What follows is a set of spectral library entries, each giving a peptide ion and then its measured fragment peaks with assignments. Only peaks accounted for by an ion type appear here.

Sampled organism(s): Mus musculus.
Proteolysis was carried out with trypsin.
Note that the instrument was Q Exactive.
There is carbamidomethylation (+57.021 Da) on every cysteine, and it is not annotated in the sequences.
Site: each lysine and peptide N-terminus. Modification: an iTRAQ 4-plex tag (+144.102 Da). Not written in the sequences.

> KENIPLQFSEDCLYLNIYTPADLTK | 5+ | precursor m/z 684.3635
(101.07 14) "Imm-Q"
(102.06 16) "Imm-E"
(120.08 91) "Imm-F"
(136.08 85) "Imm-Y"
(145.11 24) "tag ion"
(284.12 10) "internal PAD"
(291.21 100) "y1"
(325.19 8) "internal NIP"
(387.24 8) "b4^2"
(392.26 21) "y2"
(483.80 26) "b6-NH3^2"
(484.30 31) "b6-NH3^2+i"
(492.31 7) "b6^2"
(505.35 12) "y3"
(556.34 22) "b7^2"
(620.38 12) "y4"
(629.87 7) "b8^2"
(660.40 8) "b3"
(691.41 7) "y5"
(773.48 23) "b4"
(788.47 22) "y6"
(983.62 7) "b6"
Confidence: 99%

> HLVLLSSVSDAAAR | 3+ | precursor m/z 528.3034
(110.07 16) "Imm-H"
(145.11 24) "tag ion"
(157.06 6) "internal SS-H2O"
(158.09 7) "y1-NH3"
(159.11 20) "internal SV-CO"
(175.07 4) "internal SS"
(175.12 36) "y1"
(187.11 5) "internal SV"
(203.07 4) "internal SD"
(229.13 9) "y2-NH3"
(246.16 6) "y2"
(247.66 6) "b3^2"
(274.10 8) "internal SDA"
(282.17 10) "b1"
(300.17 4) "y3-NH3"
(304.21 9) "b4^2"
(317.19 7) "y3"
(345.14 7) "internal SDAA"
(388.23 59) "y4"
(395.25 39) "b2"
(466.33 8) "a3"
(494.32 96) "b3"
(503.26 28) "y5"
(536.30 4) "y11-H2O^2"
(579.41 8) "a4"
(590.29 100) "y6"
(607.41 79) "b4"
(689.36 21) "y7"
(720.49 14) "b5"
(776.39 21) "y8"
(789.51 9) "b6-H2O"
(845.41 4) "y9-H2O"
(863.42 33) "y9"
(976.51 4) "y10"
Confidence: 99%

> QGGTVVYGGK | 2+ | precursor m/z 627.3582
(136.07 11) "Imm-Y"
(145.11 100) "tag ion"
(245.17 9) "a1"
(273.17 32) "b1"
(291.21 84) "y1"
(348.24 50) "y2"
(387.21 11) "b3"
(405.26 78) "y3"
(460.27 6) "a4"
(470.25 26) "b4-H2O"
(488.26 30) "b4"
(559.33 13) "a5"
(568.32 87) "y4"
(587.33 26) "b5"
(618.85 19) "p-NH3^2"
(667.39 42) "y5"
(686.40 23) "b6"
(766.46 12) "y6"
(981.55 26) "y9"
Confidence: 99%

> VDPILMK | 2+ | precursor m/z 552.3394
(145.11 35) "tag ion"
(183.15 7) "internal PI-CO"
(185.09 3) "internal DP-CO"
(211.14 9) "internal PI"
(213.09 4) "internal DP"
(216.18 9) "a1"
(244.18 13) "b1"
(291.21 69) "y1"
(324.23 11) "internal PIL"
(326.17 8) "internal DPI"
(359.20 69) "b2"
(422.26 53) "y2"
(439.26 5) "internal DPIL"
(535.34 45) "y3"
(541.35 4) "a4"
(569.34 11) "b4"
(648.42 11) "y4"
(682.43 7) "b5"
(745.48 100) "y5"
(860.50 19) "y6"
Confidence: 99%

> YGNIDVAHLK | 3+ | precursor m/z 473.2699
(110.07 49) "Imm-H"
(136.08 7) "Imm-Y"
(145.11 29) "tag ion"
(172.07 2) "internal GN"
(181.11 4) "internal AH-CO"
(201.12 3) "internal ID-CO"
(209.10 10) "internal AH"
(223.16 7) "internal HL-CO"
(229.12 4) "internal ID"
(251.15 7) "internal HL"
(271.18 32) "y3^2"
(280.18 2) "a1"
(291.21 100) "y1"
(306.70 6) "y4^2"
(308.17 10) "b1"
(322.19 3) "internal AHL"
(356.24 2) "y5^2"
(404.30 94) "y2"
(451.24 6) "a3"
(479.24 47) "b3"
(541.36 23) "y3"
(564.33 9) "a4"
(592.32 23) "b4"
(612.40 13) "y4"
(690.32 4) "b5-NH3"
(707.35 83) "b5"
(711.47 3) "y5"
(778.42 3) "a6"
(806.42 13) "b6"
(826.49 4) "y6"
(877.46 8) "b7"
Confidence: 99%